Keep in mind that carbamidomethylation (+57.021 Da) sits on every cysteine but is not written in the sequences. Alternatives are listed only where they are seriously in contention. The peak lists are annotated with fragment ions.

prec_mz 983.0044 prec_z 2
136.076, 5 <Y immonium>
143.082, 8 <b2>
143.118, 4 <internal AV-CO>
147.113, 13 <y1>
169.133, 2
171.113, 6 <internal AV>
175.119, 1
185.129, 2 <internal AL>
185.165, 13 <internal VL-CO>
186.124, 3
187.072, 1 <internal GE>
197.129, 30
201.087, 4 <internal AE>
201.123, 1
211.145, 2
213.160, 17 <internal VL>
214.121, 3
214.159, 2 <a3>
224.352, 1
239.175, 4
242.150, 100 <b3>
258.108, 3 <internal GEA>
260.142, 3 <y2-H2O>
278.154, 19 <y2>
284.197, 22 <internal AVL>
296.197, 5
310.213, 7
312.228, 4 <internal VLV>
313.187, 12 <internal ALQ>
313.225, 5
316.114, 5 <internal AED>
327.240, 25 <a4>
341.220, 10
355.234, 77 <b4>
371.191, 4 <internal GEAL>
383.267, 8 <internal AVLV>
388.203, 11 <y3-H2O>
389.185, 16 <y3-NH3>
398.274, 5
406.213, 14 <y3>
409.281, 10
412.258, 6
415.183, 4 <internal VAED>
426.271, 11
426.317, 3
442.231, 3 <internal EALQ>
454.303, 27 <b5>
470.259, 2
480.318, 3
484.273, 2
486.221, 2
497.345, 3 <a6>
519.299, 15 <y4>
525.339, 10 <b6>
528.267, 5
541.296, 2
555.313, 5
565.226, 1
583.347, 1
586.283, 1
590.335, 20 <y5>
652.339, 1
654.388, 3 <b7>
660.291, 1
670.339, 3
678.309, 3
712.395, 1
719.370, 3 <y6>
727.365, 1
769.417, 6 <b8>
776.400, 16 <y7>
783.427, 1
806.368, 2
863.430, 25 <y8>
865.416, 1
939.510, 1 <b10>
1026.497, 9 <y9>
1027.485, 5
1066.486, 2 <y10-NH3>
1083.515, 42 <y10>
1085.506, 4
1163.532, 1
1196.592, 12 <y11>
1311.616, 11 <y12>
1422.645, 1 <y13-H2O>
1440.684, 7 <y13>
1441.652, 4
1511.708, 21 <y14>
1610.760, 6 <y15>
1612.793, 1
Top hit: AAVLVAEDLGYSGEALQMK, probability 99%
Modified residues: none; Theoretical neutral mass: 1963.9925 Da; Error: +0.9 ppm; Bond coverage: 17 of 18; Protein match: Glucose-methanol-choline oxidoreductase N-terminal domain-containing protein (SMACR_06860, A0A8S8Z9Q7); Stretches of unproven order: none

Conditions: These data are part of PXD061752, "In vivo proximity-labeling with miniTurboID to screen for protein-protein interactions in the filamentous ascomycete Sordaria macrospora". Sample from Sordaria macrospora. Sample details: material: mycelium, biotin affinity-enriched proteins; medium: Biomalt maize medium. Digestion: trypsin. The instrument was Q Exactive HF. The software merged each recognised isotope cluster into one peak at charge 1.